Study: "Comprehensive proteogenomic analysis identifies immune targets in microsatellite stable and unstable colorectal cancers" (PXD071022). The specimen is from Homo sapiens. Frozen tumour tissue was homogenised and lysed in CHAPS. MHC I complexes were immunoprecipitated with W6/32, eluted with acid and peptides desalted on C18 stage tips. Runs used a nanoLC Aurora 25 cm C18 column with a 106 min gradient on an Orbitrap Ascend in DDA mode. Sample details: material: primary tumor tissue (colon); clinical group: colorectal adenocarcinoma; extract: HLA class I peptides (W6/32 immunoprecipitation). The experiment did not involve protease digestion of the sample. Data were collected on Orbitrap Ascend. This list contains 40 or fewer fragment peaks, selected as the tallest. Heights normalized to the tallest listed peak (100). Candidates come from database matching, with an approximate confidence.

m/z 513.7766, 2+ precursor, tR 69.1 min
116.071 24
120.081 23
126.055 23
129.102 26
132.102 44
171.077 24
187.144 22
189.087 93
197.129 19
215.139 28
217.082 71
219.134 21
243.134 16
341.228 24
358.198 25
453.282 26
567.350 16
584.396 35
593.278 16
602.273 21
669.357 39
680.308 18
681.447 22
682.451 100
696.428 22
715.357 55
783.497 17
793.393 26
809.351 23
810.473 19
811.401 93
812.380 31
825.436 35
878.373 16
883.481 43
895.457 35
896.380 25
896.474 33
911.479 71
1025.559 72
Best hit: SENPKLPEL
Match confidence: 99%
PTMs: none
Chemical formula: C45H75N11O16
Monoisotopic mass: 1025.5393 Da
Backbone bonds with an ion: 4 of 8
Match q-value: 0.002
Neutral mass: 1025.539 Da
Stretches of unproven order: S1-E2, P4-L6, P7-E8
Matched peaks: 132.10 y1, 189.09 a2, 217.08 b2, 243.13 y2-H2O, 358.20 y3, 453.28 internal NPKL, 669.36 b6, 696.43 y6, 810.47 y7, 895.46 b8